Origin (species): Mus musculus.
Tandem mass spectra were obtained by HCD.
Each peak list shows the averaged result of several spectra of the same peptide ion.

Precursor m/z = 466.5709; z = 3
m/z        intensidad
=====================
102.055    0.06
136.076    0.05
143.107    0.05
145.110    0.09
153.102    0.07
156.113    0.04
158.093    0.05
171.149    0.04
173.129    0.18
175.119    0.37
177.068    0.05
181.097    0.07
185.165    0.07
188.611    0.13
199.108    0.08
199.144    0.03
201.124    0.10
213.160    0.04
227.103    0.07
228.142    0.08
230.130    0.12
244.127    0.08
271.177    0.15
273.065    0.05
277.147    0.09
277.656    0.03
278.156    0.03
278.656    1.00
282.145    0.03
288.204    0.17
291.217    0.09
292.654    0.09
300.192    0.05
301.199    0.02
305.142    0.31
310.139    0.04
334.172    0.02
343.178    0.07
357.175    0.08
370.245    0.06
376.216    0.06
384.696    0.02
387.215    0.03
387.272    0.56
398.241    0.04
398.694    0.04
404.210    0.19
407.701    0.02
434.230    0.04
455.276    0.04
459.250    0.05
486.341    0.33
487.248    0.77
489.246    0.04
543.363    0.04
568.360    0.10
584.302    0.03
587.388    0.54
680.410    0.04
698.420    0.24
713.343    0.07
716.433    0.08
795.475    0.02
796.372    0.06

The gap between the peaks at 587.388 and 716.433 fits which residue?
The spacing comes out at 129.045. That corresponds to glutamate (E), residue mass 129.043.

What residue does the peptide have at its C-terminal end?
R (arginine).

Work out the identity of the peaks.
175.119 is y(1) +R | 288.204 is y(2) +I | 387.272 is y(3) +V | 486.341 is y(4) +V | 587.388 is y(5) +T | 716.433 is y(6) +E | 305.142 is b(1) +(itraq4)-C(cam) | 404.210 is b(2) +V | 158.093 is y(1)-17 | 271.177 is y(2)-17 | 370.245 is y(3)-17 | 698.420 is y(6)-18 | 795.475 is y(7)-18 | 398.241 is y(7)-18^2 | 487.248 is b(3)-98 | 584.302 is b(4)-98 | 713.343 is b(5)-98 | 277.147 is a(1) | 376.216 is a(2) | 171.149 is VV-28 internal | 173.129 is TV-28 internal | 185.165 is VI-28 internal | 199.108 is PE-28 internal | 199.144 is VV internal | 201.124 is TV internal | 213.160 is VI internal | 227.103 is PE internal | 300.192 is TVV internal | 102.055 is imm(E) | 145.110 is cleaved tag | 278.156 is a(1) M+1 | 301.199 is TVV internal M+1

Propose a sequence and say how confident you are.
(itraq4)-C(cam)VT(ph)PETVVIR (confident)

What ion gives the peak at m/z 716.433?
For m/z 716.433, the assignment is y(6): the last 6 residues (ETVVIR), charge 1+.

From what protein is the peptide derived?
Ankyrin-1 (Ank1, Q02357), residues 860 to 869.

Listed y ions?
y1, y2, y3, y4, y5 and y6.

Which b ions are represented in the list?
b1 and b2.